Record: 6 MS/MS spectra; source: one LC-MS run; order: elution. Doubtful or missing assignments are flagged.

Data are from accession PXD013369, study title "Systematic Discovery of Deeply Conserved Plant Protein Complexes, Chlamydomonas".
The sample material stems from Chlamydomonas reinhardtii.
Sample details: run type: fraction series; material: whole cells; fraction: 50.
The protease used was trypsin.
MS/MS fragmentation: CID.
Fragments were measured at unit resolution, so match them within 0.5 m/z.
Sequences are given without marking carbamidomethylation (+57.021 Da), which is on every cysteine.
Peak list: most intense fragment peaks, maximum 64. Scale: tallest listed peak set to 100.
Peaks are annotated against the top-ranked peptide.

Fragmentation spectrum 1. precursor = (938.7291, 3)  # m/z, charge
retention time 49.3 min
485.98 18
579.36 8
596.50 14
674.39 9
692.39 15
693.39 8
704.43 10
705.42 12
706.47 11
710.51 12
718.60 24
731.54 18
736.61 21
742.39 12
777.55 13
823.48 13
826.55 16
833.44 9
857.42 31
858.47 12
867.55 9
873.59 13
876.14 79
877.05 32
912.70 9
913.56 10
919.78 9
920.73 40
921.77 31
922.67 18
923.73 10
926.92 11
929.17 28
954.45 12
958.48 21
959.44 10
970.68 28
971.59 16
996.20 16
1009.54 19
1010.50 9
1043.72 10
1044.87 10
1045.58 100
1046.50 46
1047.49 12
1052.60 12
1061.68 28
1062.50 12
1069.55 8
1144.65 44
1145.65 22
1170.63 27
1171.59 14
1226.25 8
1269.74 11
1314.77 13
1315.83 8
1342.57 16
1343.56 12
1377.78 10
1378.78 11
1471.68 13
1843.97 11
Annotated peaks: [(579.36, "y5"), (742.39, "y6 +Y"), (857.42, "y7 +D"), (958.48, "y8 +T"), (1045.58, "y9 +S"), (1144.65, "y10 +V"), (1471.68, "y13 +PET"), (736.61, "y13^2"), (873.59, "y15^2 +CN"), (996.20, "y17^2 +MN"), (1061.68, "y18^2 +M"), (1314.77, "y22^2"), (692.39, "b6"), (823.48, "b7 +M"), (954.45, "b8 +M"), (1342.57, "b11 +NCN"), (1226.25, "b21^2"), (1269.74, "b22^2 +S"), (1052.60, "y18-18^2"), (674.39, "b6-18"), (826.55, "b14-18^2"), (876.14, "b15-18^2"), (693.39, "b6 isotope"), (858.47, "y7 isotope"), (959.44, "y8 isotope"), (1046.50, "y9 isotope"), (1145.65, "y10 isotope"), (1343.56, "b11 isotope")]
Top hit: QGYETIMMNCNPETVSTDYDTSTR at M+1 0.90; else QGYETIMMN[Deamidated]CNPETVSTDYDTSTR 0.05
The 1 Da shift has two readings: isotope or deamidation.
Observed mass: 2813.165 Da (M+1 peak)

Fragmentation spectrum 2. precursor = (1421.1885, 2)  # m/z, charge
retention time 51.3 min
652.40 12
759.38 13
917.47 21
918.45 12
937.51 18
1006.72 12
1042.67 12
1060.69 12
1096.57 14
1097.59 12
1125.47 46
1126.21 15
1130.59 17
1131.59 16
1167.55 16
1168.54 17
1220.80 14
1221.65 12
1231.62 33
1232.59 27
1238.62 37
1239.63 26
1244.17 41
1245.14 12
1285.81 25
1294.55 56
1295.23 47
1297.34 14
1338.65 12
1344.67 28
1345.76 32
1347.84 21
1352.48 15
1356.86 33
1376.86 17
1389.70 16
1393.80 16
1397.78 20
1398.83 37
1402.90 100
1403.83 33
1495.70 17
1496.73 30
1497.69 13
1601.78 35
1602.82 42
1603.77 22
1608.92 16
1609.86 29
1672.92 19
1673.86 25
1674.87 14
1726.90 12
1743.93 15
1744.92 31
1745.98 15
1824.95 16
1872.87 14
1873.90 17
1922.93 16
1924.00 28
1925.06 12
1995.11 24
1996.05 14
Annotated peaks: [(759.38, "y7"), (917.47, "y9 +AS"), (1130.59, "y11 +NV"), (1231.62, "y12 +T"), (1344.67, "y13 +L"), (1601.78, "y15 +WA"), (1672.92, "y16 +A"), (1743.93, "y17 +A"), (1872.87, "y18 +E"), (1294.55, "y24^2"), (1096.57, "b9"), (1167.55, "b10 +A"), (1238.62, "b11 +A"), (1495.70, "b13 +WA"), (1608.92, "b14 +L"), (1922.93, "b17 +TNV"), (1726.90, "y17-17"), (918.45, "y9 isotope"), (1097.59, "b9 isotope"), (1232.59, "y12 isotope"), (1239.63, "b11 isotope"), (1602.82, "y15 isotope"), (1873.90, "y18 isotope")]
Top hit: HDTPQLQFEAAWALTNVASGTSEHTK at M+2 0.35; else HDTPQLQ[Deamidated]FEAAWALTNVASGTSEHTK at M+1 0.25; else HDTPQLQFEAAWALTN[Deamidated]VASGTSEHTK at M+1 0.20; else HDTPQ[Deamidated]LQFEAAWALTNVASGTSEHTK at M+1 0.10
The 1 Da shift has two readings: isotope or deamidation.
Observed mass: 2840.362 Da (M+2 peak)

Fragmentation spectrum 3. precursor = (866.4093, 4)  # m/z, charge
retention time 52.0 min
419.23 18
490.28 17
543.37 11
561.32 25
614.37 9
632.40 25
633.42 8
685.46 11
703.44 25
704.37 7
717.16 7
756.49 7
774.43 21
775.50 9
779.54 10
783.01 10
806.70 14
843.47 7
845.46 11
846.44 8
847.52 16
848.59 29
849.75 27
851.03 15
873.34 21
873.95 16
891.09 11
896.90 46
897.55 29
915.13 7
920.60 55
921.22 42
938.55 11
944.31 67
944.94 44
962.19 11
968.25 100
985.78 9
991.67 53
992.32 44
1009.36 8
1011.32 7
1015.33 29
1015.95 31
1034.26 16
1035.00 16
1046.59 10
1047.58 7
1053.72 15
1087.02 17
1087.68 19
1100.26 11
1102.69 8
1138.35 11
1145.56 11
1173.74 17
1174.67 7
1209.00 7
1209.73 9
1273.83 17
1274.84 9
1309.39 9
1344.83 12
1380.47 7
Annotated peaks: [(419.23, "y5"), (490.28, "y6 +A"), (561.32, "y7 +A"), (632.40, "y8 +A"), (703.44, "y9 +A"), (774.43, "y10 +A"), (845.46, "y11 +A"), (1102.69, "b20^2"), (1138.35, "b21^2 +A"), (1173.74, "b22^2 +A"), (783.01, "b22^3"), (1209.00, "b23^2 +A"), (806.70, "b23^3"), (1273.83, "b24^2 +E"), (1309.39, "b25^2 +A"), (1344.83, "b26^2 +A"), (896.90, "b26^3"), (1380.47, "b27^2 +A"), (920.60, "b27^3"), (944.31, "b28^3 +A"), (991.67, "b30^3 +AA"), (614.37, "y8-18"), (756.49, "y10-18"), (633.42, "y8 isotope"), (704.37, "y9 isotope"), (775.50, "y10 isotope"), (846.44, "y11 isotope")]
Top hit: AGDEATALIEEHYDKLCTGEAAAEAAAAAAAGGTGK at M+1 0.90
Observed mass: 3461.608 Da (M+1 peak)

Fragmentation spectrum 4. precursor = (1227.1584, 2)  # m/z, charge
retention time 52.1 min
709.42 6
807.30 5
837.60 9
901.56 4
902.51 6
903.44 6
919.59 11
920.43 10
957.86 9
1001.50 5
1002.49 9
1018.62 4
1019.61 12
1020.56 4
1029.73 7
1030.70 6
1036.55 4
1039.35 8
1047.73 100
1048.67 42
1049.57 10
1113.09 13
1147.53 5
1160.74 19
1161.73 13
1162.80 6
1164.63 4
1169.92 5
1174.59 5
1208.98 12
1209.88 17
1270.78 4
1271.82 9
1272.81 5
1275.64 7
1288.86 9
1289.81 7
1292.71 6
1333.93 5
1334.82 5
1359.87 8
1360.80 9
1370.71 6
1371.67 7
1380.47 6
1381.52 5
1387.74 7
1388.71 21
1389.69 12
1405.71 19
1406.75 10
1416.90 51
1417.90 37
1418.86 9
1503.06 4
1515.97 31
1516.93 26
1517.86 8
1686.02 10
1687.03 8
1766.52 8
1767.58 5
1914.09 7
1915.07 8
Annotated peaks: [(709.42, "y7"), (837.60, "y9 +GA"), (1047.73, "y11 +PL"), (1160.74, "y12 +I"), (1288.86, "y13 +Q"), (1359.87, "y14 +A"), (1416.90, "y15 +G"), (1515.97, "y16 +V"), (1686.02, "y18 +GI"), (957.86, "y21^2 +GGN"), (1039.35, "y22^2 +Y"), (1169.92, "y24^2 +NF"), (1036.55, "b10"), (1164.63, "b12 +GA"), (1292.71, "b13 +Q"), (1405.71, "b14 +I"), (1029.73, "y11-18"), (1270.78, "y13-18"), (1271.82, "y13-17"), (807.30, "b8-17"), (919.59, "b9-18"), (1018.62, "b10-18"), (1019.61, "b10-17"), (1147.53, "b12-17"), (1275.64, "b13-17"), (1387.74, "b14-18"), (1388.71, "b14-17"), (1020.56, "b10-17 isotope"), (1048.67, "y11 isotope"), (1161.73, "y12 isotope"), (1272.81, "y13-17 isotope"), (1289.81, "y13 isotope"), (1389.69, "b14-17 isotope"), (1406.75, "b14 isotope"), (1417.90, "y15 isotope"), (1516.93, "y16 isotope"), (1687.03, "y18 isotope")]
Top hit: NNFYGGNGIVGAQIPLGAGIALAHK at M+1 0.99
Observed mass: 2452.302 Da (M+1 peak)

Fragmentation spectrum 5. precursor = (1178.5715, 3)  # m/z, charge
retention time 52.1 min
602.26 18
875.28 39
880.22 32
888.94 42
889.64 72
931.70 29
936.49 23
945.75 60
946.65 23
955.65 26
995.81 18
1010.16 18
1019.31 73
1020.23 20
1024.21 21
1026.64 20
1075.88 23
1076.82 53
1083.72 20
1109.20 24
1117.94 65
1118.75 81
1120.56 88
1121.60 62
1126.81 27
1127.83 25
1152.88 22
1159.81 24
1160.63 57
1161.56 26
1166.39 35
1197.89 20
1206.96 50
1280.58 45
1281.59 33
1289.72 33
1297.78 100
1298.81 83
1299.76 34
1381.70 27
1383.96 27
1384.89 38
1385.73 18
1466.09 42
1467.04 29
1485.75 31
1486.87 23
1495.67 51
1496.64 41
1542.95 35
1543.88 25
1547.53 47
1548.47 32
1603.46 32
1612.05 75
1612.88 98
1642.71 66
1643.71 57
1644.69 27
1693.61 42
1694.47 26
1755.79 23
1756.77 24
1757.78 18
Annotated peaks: [(602.26, "y4"), (936.49, "y7 +GNY"), (1120.56, "y9 +PS"), (1280.58, "y10 +C"), (1381.70, "y11 +T"), (1495.67, "y12 +N"), (1642.71, "y13 +F"), (1755.79, "y14 +L"), (995.81, "y16^2 +PH"), (1024.21, "y17^2 +G"), (955.65, "b9"), (1026.64, "b10 +A"), (1083.72, "b11 +G"), (1297.78, "b13 +VD"), (1384.89, "b14 +S"), (1485.75, "b15 +T"), (1542.95, "b16 +G"), (888.94, "b18^2 +PH"), (945.75, "b19^2 +L"), (1019.31, "b20^2 +F"), (1126.81, "b22^2 +NT"), (1206.96, "b23^2 +C"), (1466.09, "b28^2"), (1547.53, "b29^2 +Y"), (1612.05, "b30^2 +E"), (1693.61, "b31^2 +Y"), (1109.20, "y19-18^2"), (1010.16, "b20-18^2"), (1197.89, "b23-18^2"), (1117.94, "y19^2 or b22-18^2"), (1121.60, "y9 isotope"), (1281.59, "y10 isotope"), (1385.73, "b14 isotope"), (1486.87, "b15 isotope"), (1496.64, "y12 isotope"), (1543.88, "b16 isotope"), (1643.71, "y13 isotope"), (1756.77, "y14 isotope")]
Top hit: RPYGVGLLVAGVDSTGPHLFNTCPSGNYYEYK at M+2 0.65; else RPYGVGLLVAGVDSTGPHLFN[Deamidated]TCPSGNYYEYK at M+1 0.30
The 1 Da shift has two readings: isotope or deamidation.
Observed mass: 3532.693 Da (M+2 peak)

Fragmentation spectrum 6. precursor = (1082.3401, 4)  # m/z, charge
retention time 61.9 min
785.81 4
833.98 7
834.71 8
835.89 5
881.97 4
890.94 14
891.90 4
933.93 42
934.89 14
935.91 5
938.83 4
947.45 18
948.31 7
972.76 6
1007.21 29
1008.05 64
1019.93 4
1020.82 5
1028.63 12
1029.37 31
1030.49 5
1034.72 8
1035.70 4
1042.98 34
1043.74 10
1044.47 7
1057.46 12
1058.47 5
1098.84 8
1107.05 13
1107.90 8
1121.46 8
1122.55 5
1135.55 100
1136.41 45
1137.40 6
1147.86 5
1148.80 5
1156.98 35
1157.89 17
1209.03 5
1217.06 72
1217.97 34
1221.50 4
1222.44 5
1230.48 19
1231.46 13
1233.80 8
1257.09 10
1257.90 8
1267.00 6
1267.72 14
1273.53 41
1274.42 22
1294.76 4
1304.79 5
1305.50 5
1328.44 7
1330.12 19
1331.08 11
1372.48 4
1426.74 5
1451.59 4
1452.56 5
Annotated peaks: [(1007.21, "y18^2"), (1042.98, "y19^2 +A"), (1107.05, "y20^2 +Q"), (1135.55, "y21^2 +G"), (1217.06, "y22^2 +Y"), (1273.53, "y23^2 +L"), (1330.12, "y24^2 +I"), (1034.72, "b10"), (1294.76, "b12 +FL"), (890.94, "b16^2"), (947.45, "b17^2 +L"), (1028.63, "b18^2 +Y"), (1057.46, "b19^2 +G"), (1121.46, "b20^2 +Q"), (1156.98, "b21^2 +A"), (1230.48, "b22^2 +F"), (1328.44, "b24^2 +PV"), (1035.70, "b10 isotope")]
Top hit: AAIRDPDPVVFLENEILYGQAFPVTPQVLDKDFVLPIGK at M+2 0.35; else AAIRDPDPVVFLENEILYGQAFPVTPQ[Deamidated]VLDKDFVLPIGK at M+1 0.25; else AAIRDPDPVVFLENEILYGQ[Deamidated]AFPVTPQVLDKDFVLPIGK at M+1 0.20; else AAIRDPDPVVFLEN[Deamidated]EILYGQAFPVTPQVLDKDFVLPIGK at M+1 0.10
The 1 Da shift has two readings: isotope or deamidation.
Observed mass: 4325.331 Da (M+2 peak)